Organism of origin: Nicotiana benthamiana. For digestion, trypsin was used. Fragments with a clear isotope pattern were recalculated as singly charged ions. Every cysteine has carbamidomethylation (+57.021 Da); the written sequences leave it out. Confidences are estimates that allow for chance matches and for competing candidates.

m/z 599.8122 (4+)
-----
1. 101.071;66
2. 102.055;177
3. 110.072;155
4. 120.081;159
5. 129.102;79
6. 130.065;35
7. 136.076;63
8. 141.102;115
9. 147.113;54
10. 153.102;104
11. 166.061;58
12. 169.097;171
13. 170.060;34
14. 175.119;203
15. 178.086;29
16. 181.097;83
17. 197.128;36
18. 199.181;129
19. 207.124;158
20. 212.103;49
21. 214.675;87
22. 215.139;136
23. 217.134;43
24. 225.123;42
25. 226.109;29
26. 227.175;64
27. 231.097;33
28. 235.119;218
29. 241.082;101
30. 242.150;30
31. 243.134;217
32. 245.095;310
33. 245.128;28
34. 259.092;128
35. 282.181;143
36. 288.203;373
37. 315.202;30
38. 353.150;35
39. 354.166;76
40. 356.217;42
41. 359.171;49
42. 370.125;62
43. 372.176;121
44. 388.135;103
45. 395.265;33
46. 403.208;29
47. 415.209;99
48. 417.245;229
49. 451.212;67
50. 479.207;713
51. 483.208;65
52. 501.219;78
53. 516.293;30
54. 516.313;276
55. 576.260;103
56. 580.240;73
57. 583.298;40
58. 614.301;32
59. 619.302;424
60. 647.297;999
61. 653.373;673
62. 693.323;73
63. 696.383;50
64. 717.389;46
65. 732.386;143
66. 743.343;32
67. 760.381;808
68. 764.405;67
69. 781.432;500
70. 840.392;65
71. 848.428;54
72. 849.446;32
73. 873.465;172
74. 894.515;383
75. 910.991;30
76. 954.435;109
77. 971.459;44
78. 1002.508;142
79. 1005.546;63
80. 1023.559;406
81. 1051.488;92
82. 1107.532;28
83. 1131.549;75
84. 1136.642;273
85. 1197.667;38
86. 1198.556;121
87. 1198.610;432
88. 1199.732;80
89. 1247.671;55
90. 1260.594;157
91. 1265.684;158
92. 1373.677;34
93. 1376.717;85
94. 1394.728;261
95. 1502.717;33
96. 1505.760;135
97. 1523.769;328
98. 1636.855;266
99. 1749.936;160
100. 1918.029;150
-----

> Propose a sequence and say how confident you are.
PM(ox)PHPALLEEELEIQHVEIR [probable, 90%]; else P(ox)MPHPALLEEELEIQHVEIR [unlikely, 5%]
Too few site-determining ions to place the modification firmly.

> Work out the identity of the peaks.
[(647.297, "b6"), (760.381, "b7"), (479.207, "b4"), (653.373, "y5"), (781.432, "y6"), (1198.610, "precursor²⁺"), (619.302, "a6"), (1023.559, "y8"), (894.515, "y7"), (288.203, "y2"), (1523.769, "y12"), (245.095, "b2"), (516.313, "y4"), (1136.642, "y9"), (1636.855, "y13"), (1394.728, "y11"), (417.245, "y3"), (235.119, "int PH"), (243.134, "int LE"), (175.119, "y1"), (102.055, "Imm-E"), (873.465, "b8"), (169.097, "int PA"), (1749.936, "y14"), (207.124, "int PH-CO"), (1265.684, "y10"), (1260.594, "b11"), (110.072, "Imm-H"), (1918.029, "y16"), (282.181, "int PAL"), (732.386, "a7"), (1002.508, "b9"), (215.139, "int LE-CO"), (1505.760, "y12-H2O"), (199.181, "int LL-CO"), (259.092, "int EE"), (372.176, "int LEE"), (141.102, "int PA-CO"), (388.135, "int EEE"), (576.260, "b5"), (241.082, "int EE-H2O"), (415.209, "b4-CH4SO"), (1376.717, "y11-H2O"), (181.097, "b2-CH4SO"), (501.219, "int LEEE"), (354.166, "int LEE-H2O"), (1131.549, "b10"), (764.405, "y6-NH3"), (451.212, "a4"), (101.071, "Imm-Q"), (227.175, "int LL"), (1005.546, "y8-H2O"), (370.125, "int EEE-H2O"), (1247.671, "y10-H2O"), (696.383, "b7-CH4SO"), (225.123, "int LE-H2O"), (356.217, "int LLE"), (583.298, "b6-CH4SO"), (1373.677, "b12"), (395.265, "int PALL"), (231.097, "int EE-CO"), (1502.717, "b13"), (516.293, "int PHPAL"), (910.991, "y15²⁺"), (242.150, "int IQ"), (403.208, "int PHPA")]

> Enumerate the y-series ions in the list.
y1, y2, y3, y4, y5, y6, y7, y8, y9, y10, y11, y12, y13, y14, y15 and y16.

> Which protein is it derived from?
Protein FLX-like 3 isoform X1 (LOC104211280, A0A1U7V8N2, Nicotiana sylvestris), residues 32 to 51; number of other genes with the same peptide: 2.